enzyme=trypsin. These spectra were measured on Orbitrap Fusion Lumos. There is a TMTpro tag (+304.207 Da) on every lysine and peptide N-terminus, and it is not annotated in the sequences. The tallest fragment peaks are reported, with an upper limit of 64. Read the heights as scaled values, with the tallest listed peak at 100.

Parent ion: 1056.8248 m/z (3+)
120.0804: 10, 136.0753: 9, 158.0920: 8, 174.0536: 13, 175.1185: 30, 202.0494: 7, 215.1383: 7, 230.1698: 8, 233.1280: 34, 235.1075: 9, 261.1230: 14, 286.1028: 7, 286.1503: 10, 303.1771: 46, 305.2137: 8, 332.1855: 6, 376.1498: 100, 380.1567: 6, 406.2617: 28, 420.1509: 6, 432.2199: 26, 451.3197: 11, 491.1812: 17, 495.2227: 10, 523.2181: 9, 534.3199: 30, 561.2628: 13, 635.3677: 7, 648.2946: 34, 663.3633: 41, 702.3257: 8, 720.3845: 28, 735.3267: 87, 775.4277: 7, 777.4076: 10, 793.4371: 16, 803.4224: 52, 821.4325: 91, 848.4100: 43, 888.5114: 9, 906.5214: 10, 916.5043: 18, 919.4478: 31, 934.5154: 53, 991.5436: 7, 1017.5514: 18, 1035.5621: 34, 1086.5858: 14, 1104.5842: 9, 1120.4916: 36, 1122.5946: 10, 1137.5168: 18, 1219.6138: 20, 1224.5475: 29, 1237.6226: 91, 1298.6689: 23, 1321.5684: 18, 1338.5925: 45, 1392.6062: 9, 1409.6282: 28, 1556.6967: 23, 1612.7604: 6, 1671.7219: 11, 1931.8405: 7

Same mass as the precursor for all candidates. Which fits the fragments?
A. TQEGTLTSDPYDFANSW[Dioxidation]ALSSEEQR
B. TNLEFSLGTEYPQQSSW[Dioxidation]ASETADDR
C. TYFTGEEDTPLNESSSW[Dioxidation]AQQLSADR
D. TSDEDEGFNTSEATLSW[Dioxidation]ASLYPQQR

(A)
Matching the b and y ions to the spectrum gives 25 for A, 2 for B, 2 for C and 4 for D.

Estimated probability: 90%
Fragment annotation: y1 (175.12) | y2 (303.18) | y3 (432.22) | y4 (561.26) | y5 (648.29) | y6 (735.33) | y7 (848.41) | y8 (919.45) | y9 (1137.52) | y10 (1224.55) | y11 (1338.59) | y12 (1409.63) | y13 (1556.70) | y14 (1671.72) | y16 (1931.84) | b1 (406.26) | b2 (534.32) | b3 (663.36) | b4 (720.38) | b5 (821.43) | b6 (934.52) | b7 (1035.56) | b8 (1122.59) | b9 (1237.62) | b12 (1612.76) | y1-NH3 (158.09) | y2-NH3 (286.15) | y9-NH3 (1120.49) | y11-NH3 (1321.57) | y12-NH3 (1392.61) | b5-H2O (803.42) | b6-H2O (916.50) | b7-H2O (1017.55) | b8-H2O (1104.58) | b9-H2O (1219.61) | a3 (635.37) | a5 (793.44) | a6 (906.52) | internal TL (215.14) | internal PY-CO (233.13) | internal PY (261.12) | internal DPY (376.15) | internal NSW[Dioxidation] (420.15) | internal PYDF (523.22) | imm(F) (120.08) | imm(Y) (136.08) | tag ion (305.21)